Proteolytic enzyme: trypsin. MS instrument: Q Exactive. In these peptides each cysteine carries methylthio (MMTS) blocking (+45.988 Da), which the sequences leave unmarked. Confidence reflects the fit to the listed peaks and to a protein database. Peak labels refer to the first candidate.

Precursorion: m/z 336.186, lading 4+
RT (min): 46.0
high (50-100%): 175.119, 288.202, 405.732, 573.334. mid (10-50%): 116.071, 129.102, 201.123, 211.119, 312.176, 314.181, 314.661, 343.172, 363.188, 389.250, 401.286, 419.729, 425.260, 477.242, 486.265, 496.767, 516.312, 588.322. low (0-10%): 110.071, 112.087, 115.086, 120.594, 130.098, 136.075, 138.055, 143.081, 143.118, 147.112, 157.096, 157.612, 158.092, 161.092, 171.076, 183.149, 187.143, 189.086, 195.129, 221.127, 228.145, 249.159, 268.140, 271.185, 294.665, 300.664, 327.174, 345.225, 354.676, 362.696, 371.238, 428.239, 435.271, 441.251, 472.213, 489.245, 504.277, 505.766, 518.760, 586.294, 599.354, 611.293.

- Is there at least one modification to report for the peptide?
  No, none.

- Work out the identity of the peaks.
  y1 +R at 175.119, y2 +I at 288.202, y3 +T at 389.250, y3^2 at 195.129, y4 +D at 504.277, b2 +AR at 228.145, b3 +D at 343.172, b4 +E at 472.213, b5^2 +R at 314.661, b6^2 +P at 363.188, b7^2 +L at 419.729, b8^2 +D at 477.242, y1-NH3 at 158.092, y3-H2O at 371.238, y4-H2O at 486.265, y5-H2O at 599.354, b2-NH3 at 211.119, b5-NH3 at 611.293, b6-NH3^2 at 354.676, b9-H2O^2 at 518.760, Imm-R-NH3 at 112.087

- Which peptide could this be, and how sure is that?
  ARDERPLDTIR
Probability correct: 0.99
Could also be: none close

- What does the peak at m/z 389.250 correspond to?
  The peak at m/z 389.250 comes from y3, that is, the last 3 residues (TIR), charge 1+.